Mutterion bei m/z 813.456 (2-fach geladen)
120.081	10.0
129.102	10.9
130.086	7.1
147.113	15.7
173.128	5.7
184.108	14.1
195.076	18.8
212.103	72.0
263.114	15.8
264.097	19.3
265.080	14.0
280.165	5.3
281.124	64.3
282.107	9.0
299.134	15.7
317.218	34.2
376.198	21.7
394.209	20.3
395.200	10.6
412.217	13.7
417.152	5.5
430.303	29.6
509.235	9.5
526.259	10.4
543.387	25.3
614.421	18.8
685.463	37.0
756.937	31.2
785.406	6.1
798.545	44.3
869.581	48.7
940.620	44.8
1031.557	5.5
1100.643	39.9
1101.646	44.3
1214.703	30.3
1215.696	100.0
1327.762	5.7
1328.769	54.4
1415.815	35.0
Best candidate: NPSLNC(cam)AALAALLGIK (confidence 0.99)
Elemental formula: C71H124N20O21S
Theoretical neutral mass: 1624.8971 Da
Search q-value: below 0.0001
Source protein: 3'-5' exonuclease domain-containing protein (SMACR_02615, A0A8S9A3N0)
Protein positions: 601-616
Ion assignments:
120.081	10.0 [unassigned]
129.102	10.9 [y1-H2O]
130.086	7.1 [y1-NH3]
147.113	15.7 [y1]
173.128	5.7 [unassigned]
184.108	14.1 [a2]
195.076	18.8 [b2-NH3]
212.103	72.0 [b2]
263.114	15.8 [unassigned]
264.097	19.3 [unassigned]
265.080	14.0 [unassigned]
280.165	5.3 [unassigned]
281.124	64.3 [b3-H2O]
282.107	9.0 [b3-NH3]
299.134	15.7 [b3]
317.218	34.2 [y3]
376.198	21.7 [unassigned]
394.209	20.3 [b4-H2O]
395.200	10.6 [unassigned]
412.217	13.7 [b4]
417.152	5.5 [int(NC(cam)AA)]
430.303	29.6 [y4]
509.235	9.5 [b5-NH3]
526.259	10.4 [b5]
543.387	25.3 [y5]
614.421	18.8 [y6]
685.463	37.0 [y7]
756.937	31.2 [unassigned]
785.406	6.1 [unassigned]
798.545	44.3 [y8]
869.581	48.7 [y9]
940.620	44.8 [y10]
1031.557	5.5 [unassigned]
1100.643	39.9 [y11]
1101.646	44.3 [y11 isotope]
1214.703	30.3 [y12]
1215.696	100.0 [unassigned]
1327.762	5.7 [y13]
1328.769	54.4 [unassigned]
1415.815	35.0 [unassigned]

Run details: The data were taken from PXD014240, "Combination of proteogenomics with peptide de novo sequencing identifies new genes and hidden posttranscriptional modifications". Sample organism: Sordaria macrospora. Sample details: strain: R19027 (wild type); genotype: wild type; genome: PRJNA391581; material: mycelium; time: 7 days; medium: BMM liquid medium; method: trypsin digestion, pH 8. Protein digestion was performed with trypsin.